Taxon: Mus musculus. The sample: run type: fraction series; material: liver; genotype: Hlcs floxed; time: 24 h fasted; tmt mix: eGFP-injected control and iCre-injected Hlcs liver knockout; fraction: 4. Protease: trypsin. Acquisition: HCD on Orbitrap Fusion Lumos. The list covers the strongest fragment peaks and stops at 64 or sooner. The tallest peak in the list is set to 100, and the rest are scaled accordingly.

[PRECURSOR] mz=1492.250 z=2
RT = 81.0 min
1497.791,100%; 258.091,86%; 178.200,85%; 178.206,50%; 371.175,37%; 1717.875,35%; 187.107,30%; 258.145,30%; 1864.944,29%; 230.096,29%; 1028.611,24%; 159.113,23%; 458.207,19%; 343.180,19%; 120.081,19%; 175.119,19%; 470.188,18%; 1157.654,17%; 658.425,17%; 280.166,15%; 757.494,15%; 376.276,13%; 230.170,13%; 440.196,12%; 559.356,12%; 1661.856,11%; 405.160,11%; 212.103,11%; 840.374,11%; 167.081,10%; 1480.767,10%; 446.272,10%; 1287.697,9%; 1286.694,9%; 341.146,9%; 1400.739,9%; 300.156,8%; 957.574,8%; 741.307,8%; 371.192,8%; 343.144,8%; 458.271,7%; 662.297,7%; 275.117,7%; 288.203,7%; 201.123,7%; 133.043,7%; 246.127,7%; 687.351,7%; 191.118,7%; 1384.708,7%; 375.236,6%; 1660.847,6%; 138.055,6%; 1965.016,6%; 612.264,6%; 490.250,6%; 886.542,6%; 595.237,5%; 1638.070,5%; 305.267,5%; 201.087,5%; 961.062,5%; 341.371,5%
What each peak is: y1+ (175.119) | y2+ (288.203) | y3+ (375.236) | y4+ (446.272) | y5+ (559.356) | y6+ (658.425) | y7+ (757.494) | y8+ (886.542) | y9+ (957.574) | y10+ (1028.611) | y11+ (1157.654) | y12+ (1286.694) | y13+ (1400.739) | y14+ (1497.791) | y15+ (1660.847) | y16+ (1717.875) | y17+ (1864.944) | b2+ (187.107) | b3+ (258.145) | b6+ (662.297) | y14-NH3+ (1480.767) | a2+ (159.113) | int EA (201.087) | int IS (201.123) | int PN (212.103) | int PC(cam)-CO (230.096) | int PC(cam) (258.091) | int AEV (300.156) | int PNE (341.146) | int PC(cam)I (371.175) | int AAEV (371.192) | int FPC(cam) (405.160) | int PC(cam)IS (458.207) | int PNEE (470.188) | int PNEEAA (612.264) | F immonium (120.081) | C(cam) immonium (133.043) | y12+ 13C (1287.697) | y15+ 13C (1661.856)
Likeliest peptide: SVAFPC(cam)ISTGVFGYPNEEAAEVVLASLR (0.99)
Calculated mass: 2982.4797 Da
Backbone bonds with an ion: 20 of 27
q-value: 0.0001
Precursor neutral mass: 2982.485 Da
Order not shown by the fragments: S1-V2, F4-C6, I7-V11